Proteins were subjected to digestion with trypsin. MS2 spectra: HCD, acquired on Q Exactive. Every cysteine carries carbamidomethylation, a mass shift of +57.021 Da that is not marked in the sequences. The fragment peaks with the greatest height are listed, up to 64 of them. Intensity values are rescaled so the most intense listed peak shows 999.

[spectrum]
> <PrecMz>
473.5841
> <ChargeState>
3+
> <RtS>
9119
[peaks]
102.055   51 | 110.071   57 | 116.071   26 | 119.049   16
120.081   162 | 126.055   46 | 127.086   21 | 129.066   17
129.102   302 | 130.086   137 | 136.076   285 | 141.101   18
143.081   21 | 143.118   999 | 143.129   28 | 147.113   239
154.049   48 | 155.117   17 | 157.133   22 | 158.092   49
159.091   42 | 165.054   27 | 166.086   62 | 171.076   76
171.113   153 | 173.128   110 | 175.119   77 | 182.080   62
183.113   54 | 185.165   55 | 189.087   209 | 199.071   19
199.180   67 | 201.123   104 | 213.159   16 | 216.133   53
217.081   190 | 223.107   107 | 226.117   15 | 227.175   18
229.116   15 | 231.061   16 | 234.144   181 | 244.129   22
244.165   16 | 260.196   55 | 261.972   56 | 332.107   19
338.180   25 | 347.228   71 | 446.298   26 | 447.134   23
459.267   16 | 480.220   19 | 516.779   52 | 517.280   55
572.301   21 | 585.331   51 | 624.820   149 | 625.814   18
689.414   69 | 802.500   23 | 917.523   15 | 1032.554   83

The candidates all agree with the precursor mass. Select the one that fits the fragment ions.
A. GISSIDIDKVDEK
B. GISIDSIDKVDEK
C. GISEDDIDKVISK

C

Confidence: confident, 99%
Fragment ions:
147.113 y1
234.144 y2
347.228 y3
446.298 y4
689.414 y6
802.500 y7
917.523 y8
459.267 y8 2+
1032.554 y9
516.779 y9 2+
624.820 y11 2+
171.113 b2
129.102 y1-H2O
130.086 y1-NH3
216.133 y2-H2O
572.301 y10-H2O 2+
143.118 a2
173.128 internal-IS-CO
183.113 internal-IS-H2O
185.165 internal-VI-CO
189.087 internal-SE-CO
199.071 internal-SE-H2O
201.123 internal-IS
213.159 internal-VI
217.081 internal-SE
229.116 internal-DI
231.061 internal-DD
244.129 internal-DK
332.107 internal-SED
447.134 internal-SEDD
102.055 imm. E
517.280 y9 2+ 13C